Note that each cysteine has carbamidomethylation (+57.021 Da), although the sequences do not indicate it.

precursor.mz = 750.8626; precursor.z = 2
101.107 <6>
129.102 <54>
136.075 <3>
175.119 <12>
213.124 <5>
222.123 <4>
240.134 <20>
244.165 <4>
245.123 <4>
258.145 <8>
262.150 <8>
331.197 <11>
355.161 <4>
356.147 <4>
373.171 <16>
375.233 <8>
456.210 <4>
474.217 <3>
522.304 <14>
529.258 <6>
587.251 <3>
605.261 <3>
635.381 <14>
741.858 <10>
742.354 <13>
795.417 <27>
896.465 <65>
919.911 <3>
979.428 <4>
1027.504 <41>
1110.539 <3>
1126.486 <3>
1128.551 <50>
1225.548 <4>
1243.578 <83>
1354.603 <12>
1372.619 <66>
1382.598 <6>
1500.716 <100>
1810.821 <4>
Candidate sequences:
#1 KEDTMTCLFLSR (confidence 99%)
Molecular formula: C63H105N17O21S2 | Mass error: -0.4 ppm | Intensity explained: 85% | Order taken from the database: none
Annotation:
101.107 <6> [a1]
129.102 <54> [?]
136.075 <3> [?]
175.119 <12> [y1]
213.124 <5> [?]
222.123 <4> [?]
240.134 <20> [b2-H2O]
244.165 <4> [?]
245.123 <4> [y2-NH3]
258.145 <8> [b2]
262.150 <8> [y2]
331.197 <11> [?]
355.161 <4> [b3-H2O]
356.147 <4> [b3-NH3]
373.171 <16> [b3]
375.233 <8> [y3]
456.210 <4> [b4-H2O]
474.217 <3> [b4]
522.304 <14> [y4]
529.258 <6> [?]
587.251 <3> [b5-H2O]
605.261 <3> [b5]
635.381 <14> [y5]
741.858 <10> [prec-H2O^2]
742.354 <13> [prec-NH3^2]
795.417 <27> [y6]
896.465 <65> [y7]
919.911 <3> [?]
979.428 <4> [b8]
1027.504 <41> [y8]
1110.539 <3> [y9-H2O]
1126.486 <3> [b9]
1128.551 <50> [y9]
1225.548 <4> [?]
1243.578 <83> [y10]
1354.603 <12> [y11-H2O]
1372.619 <66> [y11]
1382.598 <6> [?]
1500.716 <100> [prec]
1810.821 <4> [?]

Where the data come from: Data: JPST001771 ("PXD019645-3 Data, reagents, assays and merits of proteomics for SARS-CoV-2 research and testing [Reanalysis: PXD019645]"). Experimental condition: material: cells. Digest: trypsin. Tandem mass spectra were obtained on Orbitrap Fusion Lumos.